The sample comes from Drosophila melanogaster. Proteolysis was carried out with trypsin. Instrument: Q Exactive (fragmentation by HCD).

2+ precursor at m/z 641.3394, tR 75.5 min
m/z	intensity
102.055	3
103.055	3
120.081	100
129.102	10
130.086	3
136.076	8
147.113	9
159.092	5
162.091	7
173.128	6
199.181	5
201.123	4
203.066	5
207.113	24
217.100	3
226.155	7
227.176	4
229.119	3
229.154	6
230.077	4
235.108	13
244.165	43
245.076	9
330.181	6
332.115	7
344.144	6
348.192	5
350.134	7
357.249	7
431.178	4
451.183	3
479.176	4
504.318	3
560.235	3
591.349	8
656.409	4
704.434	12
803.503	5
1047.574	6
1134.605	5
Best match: FSDEVLSFLPK 99%
Elemental formula: C61H92N12O18
Share of listed intensity explained: 86%
Order not fixed by the main ion series: none
Fragment ions:
ion	m/z
F immonium	120.08
y2+	244.17
a2+	207.11
b2+	235.11
y6+	704.43
y1-H2O+	129.10
int DE	245.08
y1+	147.11
y5+	591.35
y3+	357.25
y2-H2O+	226.16
b3+	350.13
int LSF-H2O	330.18
y9+	1047.57
int DEV	344.14
int LS-CO	173.13
int LSF	348.19
y10+	1134.61
int SD	203.07
y7+	803.50
b4+	479.18
int LS	201.12
int SDEV	431.18
y1-NH3+	130.09
y4+	504.32
int EV	229.12
b5-H2O+	560.24
E immonium	102.06
b2-H2O+	217.10
a4+	451.18